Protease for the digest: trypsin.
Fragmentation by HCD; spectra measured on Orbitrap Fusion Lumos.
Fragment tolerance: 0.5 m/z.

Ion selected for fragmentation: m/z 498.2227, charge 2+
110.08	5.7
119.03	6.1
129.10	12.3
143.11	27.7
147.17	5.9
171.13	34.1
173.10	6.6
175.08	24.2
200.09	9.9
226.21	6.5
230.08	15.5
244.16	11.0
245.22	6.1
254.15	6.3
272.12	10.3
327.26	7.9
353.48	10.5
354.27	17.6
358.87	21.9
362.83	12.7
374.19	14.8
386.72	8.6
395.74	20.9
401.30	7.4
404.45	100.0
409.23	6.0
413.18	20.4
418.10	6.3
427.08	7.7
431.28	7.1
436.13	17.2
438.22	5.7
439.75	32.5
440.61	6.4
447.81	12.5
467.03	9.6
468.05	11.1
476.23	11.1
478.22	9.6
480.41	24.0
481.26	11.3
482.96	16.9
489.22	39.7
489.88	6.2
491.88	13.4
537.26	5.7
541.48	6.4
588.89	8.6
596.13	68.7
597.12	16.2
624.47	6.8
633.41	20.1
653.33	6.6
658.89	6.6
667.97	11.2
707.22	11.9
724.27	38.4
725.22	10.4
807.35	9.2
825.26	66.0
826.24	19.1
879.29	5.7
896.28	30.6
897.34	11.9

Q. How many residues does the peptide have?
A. Residue count: 8.

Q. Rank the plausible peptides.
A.
#1 VATQC[+57.0215]TC[+57.0215]R (0.99)

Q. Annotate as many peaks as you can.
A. 143.11 -> a2, 171.13 -> b2, 175.08 -> y1, 244.16 -> a3, 254.15 -> b3-H2O, 272.12 -> b3, 362.83 -> y5++, 413.18 -> y6++, 418.10 -> y3-H2O, 436.13 -> y3, 439.75 -> y7-H2O++, 489.22 -> precursor-H2O++, 596.13 -> y4, 597.12 -> y4 iso1, 707.22 -> y5-NH3, 724.27 -> y5, 725.22 -> y5 iso1, 825.26 -> y6, 826.24 -> y6 iso1, 879.29 -> y7-NH3, 896.28 -> y7, 897.34 -> y7 iso1

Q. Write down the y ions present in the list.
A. y1, y3, y4, y5, y6 and y7.